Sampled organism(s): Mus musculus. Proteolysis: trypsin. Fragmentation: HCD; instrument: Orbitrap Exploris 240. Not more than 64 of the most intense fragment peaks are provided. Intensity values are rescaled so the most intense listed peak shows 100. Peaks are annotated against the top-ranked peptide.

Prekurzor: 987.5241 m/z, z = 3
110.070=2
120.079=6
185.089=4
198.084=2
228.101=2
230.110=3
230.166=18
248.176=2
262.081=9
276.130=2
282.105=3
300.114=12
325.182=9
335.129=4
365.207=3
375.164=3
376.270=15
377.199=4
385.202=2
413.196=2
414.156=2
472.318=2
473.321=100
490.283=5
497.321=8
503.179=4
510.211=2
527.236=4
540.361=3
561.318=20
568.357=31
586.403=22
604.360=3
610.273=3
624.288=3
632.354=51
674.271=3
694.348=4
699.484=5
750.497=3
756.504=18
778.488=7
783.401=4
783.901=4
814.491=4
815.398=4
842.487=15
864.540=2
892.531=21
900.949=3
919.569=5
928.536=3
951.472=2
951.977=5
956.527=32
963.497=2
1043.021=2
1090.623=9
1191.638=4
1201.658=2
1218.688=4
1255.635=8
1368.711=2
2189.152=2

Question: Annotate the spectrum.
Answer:
mz,ion
473.321,y2
632.354,b4
956.527,b7
568.357,b4-CH4SO
586.403,y3
892.531,b7-CH4SO
561.318,b3
230.166,whole tag
756.504,y5
376.270,y1
842.487,b6
300.114,internal PSD
1090.623,y8
262.081,internal NM[Oxidation]
325.182,internal PIN
497.321,b3-CH4SO
1255.635,b10
778.488,b6-CH4SO
490.283,b2
699.484,y4
919.569,y6
377.199,b1
1191.638,b10-CH4SO
527.236,internal PSDIN
1218.688,y9
814.491,a6
335.129,internal GNY
185.089,internal PS
624.288,internal PINPSD
674.271,internal PSDINM[Oxidation]
282.105,internal PSD-H2O
604.360,a4
375.164,internal INM[Oxidation]
928.536,a7
413.196,internal PSDI
1201.658,y9-NH3
1368.711,b11
414.156,internal NPSD

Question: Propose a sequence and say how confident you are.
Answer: [TMT6plex]-M[Oxidation]LAAPINPSDINM[Oxidation]IQGNYGLLPK[TMT6plex]
Assignment confidence: near certain

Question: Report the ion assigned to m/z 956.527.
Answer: m/z 956.527 corresponds to b7, i.e. the first 7 residues (MLAAPIN), charge 1+.